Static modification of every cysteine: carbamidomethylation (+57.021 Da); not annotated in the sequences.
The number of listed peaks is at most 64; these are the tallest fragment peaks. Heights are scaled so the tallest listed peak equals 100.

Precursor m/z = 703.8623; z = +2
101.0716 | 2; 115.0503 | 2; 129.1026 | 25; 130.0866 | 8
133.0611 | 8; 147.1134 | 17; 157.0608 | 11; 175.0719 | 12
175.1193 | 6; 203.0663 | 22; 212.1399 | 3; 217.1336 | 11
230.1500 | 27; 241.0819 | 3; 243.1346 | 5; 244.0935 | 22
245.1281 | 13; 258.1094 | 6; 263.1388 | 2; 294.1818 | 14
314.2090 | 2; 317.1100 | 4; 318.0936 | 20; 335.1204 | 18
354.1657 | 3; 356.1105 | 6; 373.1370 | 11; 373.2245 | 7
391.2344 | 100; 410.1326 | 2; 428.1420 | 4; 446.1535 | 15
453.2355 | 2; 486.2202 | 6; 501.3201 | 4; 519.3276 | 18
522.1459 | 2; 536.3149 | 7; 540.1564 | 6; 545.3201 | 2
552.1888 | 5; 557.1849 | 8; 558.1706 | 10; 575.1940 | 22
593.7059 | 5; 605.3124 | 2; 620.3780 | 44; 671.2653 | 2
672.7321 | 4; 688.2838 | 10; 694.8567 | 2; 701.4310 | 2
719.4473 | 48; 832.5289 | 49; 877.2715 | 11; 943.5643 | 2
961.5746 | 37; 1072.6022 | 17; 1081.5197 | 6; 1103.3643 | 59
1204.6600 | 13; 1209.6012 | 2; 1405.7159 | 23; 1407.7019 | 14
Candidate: SDDQELVTKPFK
Reliability: confident, 99%
PTMs: none
Formula: C62H99N15O22
Monoisotopic mass: 1405.7089 Da
Observed mass: 1405.710 Da
Residues whose order the peaks leave open: S1-D2
Explained peaks: 147.1134 [y1] | 294.1818 [y2] | 391.2344 [y3] | 519.3276 [y4] | 620.3780 [y5] | 719.4473 [y6] | 832.5289 [y7] | 961.5746 [y8] | 545.3201 [y9(2+)] | 1204.6600 [y10] | 203.0663 [b2] | 318.0936 [b3] | 446.1535 [b4] | 575.1940 [b5] | 688.2838 [b6] | 129.1026 [y1-H2O] | 130.0866 [y1-NH3] | 373.2245 [y3-H2O] | 501.3201 [y4-H2O] | 701.4310 [y6-H2O] | 943.5643 [y8-H2O] | 1072.6022 [y9-NH3] | 536.3149 [y9-H2O(2+)] | 428.1420 [b4-H2O] | 557.1849 [b5-H2O] | 558.1706 [b5-NH3] | 175.0719 [a2] | 694.8567 [p-H2O(2+)] | 212.1399 [int. TK-H2O] | 217.1336 [int. PF-CO] | 230.1500 [int. TK] | 243.1346 [int. EL] | 244.0935 [int. DQ] | 245.1281 [int. PF] | 258.1094 [int. QE] | 314.2090 [int. LVT] | 373.1370 [int. DQE] | 486.2202 [int. DQEL] | 101.0716 [imm(Q)]

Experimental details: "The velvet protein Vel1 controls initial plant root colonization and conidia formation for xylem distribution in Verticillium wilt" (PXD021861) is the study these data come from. The sample comes from Verticillium dahliae JR2. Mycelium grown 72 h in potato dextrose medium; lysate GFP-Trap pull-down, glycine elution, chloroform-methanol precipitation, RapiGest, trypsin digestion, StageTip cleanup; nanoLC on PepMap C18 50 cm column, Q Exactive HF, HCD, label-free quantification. Experimental condition: strain: JR2; material: mycelium; medium: potato dextrose medium; time: 72 h growth; extract: GFP-Trap affinity pull-down. The peptides come from proteins digested with trypsin. Which instrument? Q Exactive HF. Fragment m/z values are singly charged equivalents where a charge could be assigned, and as recorded otherwise.